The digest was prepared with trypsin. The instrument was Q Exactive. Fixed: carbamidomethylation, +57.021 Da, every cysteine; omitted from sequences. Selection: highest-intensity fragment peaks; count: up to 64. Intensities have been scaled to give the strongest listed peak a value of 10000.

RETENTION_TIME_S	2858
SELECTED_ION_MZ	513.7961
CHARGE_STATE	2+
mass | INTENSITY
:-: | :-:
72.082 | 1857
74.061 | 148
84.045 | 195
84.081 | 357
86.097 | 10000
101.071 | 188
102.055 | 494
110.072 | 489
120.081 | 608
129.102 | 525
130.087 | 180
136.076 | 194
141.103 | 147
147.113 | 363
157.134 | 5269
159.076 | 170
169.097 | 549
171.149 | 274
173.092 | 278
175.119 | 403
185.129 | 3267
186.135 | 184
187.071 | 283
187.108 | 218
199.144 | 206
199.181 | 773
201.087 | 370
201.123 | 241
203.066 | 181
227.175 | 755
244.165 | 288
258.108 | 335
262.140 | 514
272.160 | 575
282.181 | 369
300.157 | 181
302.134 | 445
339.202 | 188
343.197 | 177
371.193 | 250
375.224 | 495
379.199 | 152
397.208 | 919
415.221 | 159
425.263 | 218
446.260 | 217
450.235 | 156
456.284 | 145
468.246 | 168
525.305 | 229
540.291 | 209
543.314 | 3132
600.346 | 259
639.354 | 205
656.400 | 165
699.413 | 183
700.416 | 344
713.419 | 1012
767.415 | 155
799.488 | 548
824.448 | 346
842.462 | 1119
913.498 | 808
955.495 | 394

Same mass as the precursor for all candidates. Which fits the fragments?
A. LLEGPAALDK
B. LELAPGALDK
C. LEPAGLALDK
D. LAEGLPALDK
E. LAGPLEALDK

D.

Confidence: secure, 99%
Annotation: 84.05 -> immonium E-18 | 84.08 -> immonium K-17 | 86.10 -> immonium L/I | 102.06 -> immonium E | 129.10 -> y1-18 | 130.09 -> y1-17 | 141.10 -> internal PA-28 | 147.11 -> y1 | 157.13 -> a2 | 159.08 -> internal EG-28 | 169.10 -> internal PA | 173.09 -> internal AE-28 | 185.13 -> b2 | 187.07 -> internal EG | 201.09 -> internal AE | 258.11 -> internal AEG | 262.14 -> y2 | 272.16 -> y5^2 | 282.18 -> internal LPA | 300.16 -> internal EGL | 339.20 -> internal GLPA | 343.20 -> a4 | 371.19 -> b4 | 375.22 -> y3 | 397.21 -> internal EGLP | 446.26 -> y4 | 525.31 -> y5-18 | 543.31 -> y5 | 656.40 -> y6 | 713.42 -> y7 | 824.45 -> y8-18 | 842.46 -> y8 | 913.50 -> y9